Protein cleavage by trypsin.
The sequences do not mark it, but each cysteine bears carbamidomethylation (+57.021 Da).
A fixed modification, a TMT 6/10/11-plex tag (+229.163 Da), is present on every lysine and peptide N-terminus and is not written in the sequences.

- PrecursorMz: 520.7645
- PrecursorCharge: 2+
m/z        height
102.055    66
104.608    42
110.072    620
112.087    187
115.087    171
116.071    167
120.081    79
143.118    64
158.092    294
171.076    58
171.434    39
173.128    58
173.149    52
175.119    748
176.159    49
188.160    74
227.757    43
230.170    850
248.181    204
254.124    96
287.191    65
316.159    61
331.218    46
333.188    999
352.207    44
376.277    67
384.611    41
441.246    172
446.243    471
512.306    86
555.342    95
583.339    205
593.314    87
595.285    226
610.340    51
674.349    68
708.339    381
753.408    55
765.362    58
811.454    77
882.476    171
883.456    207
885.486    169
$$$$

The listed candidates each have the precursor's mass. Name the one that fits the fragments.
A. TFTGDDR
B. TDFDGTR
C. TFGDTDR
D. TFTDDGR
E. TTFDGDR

Option B.

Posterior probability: 0.98
Peak identities: 175.119 y_1, 333.188 y_3, 595.285 y_5, 331.218 b_1, 446.243 b_2, 593.314 b_3, 708.339 b_4, 765.362 b_5, 158.092 y_1-NH3, 316.159 y_3-NH3, 112.087 R-NH3 immonium, 120.081 F immonium, 230.170 intact tag